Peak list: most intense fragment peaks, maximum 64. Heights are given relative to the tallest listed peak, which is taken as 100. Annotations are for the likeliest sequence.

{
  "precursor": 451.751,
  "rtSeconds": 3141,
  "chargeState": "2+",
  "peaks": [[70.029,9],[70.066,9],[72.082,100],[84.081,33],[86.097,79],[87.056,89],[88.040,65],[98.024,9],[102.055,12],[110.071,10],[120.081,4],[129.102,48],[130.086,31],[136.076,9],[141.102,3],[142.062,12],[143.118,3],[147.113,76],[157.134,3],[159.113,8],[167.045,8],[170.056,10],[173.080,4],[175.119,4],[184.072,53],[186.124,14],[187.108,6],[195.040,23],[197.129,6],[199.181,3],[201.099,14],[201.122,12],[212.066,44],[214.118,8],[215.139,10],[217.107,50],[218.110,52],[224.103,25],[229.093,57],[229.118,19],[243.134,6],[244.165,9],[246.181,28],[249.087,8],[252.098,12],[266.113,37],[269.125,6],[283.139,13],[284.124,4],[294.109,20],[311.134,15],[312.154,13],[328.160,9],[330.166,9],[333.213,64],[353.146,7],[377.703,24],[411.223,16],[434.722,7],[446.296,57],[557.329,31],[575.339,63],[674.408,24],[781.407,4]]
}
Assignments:
72.08: imm(V)
84.08: imm(K-NH3)
86.10: imm(L/I)
87.06: a1
102.06: imm(E)
129.10: y1-H2O
130.09: y1-NH3
147.11: y1
159.11: internal-SV-CO
186.12: internal-NV-CO
187.11: internal-SV
201.10: a2
201.12: internal-IS
212.07: b2-NH3
214.12: internal-NV
215.14: y4-NH3^2+
229.09: b2
229.12: internal-VE
243.13: internal-EI
246.18: y2
311.13: b3-NH3
312.15: internal-EIS-H2O
328.16: b3
330.17: internal-EIS
333.21: y3
446.30: y4
557.33: y5-H2O
575.34: y5
674.41: y6
Plausible peptides: {"NNVEISVK": "99%"}
Chemical formula: C38H67N11O14 | Intensity explained: 64% | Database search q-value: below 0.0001 | Stretches of unproven order: none

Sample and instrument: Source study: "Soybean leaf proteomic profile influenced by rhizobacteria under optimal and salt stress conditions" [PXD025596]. The sample under study is from Glycine max. Sample conditions: material: leaf; setting: growth chamber, vermiculite; time: 28 days after planting. The sample was digested using trypsin. The measurements were made on Q Exactive HF.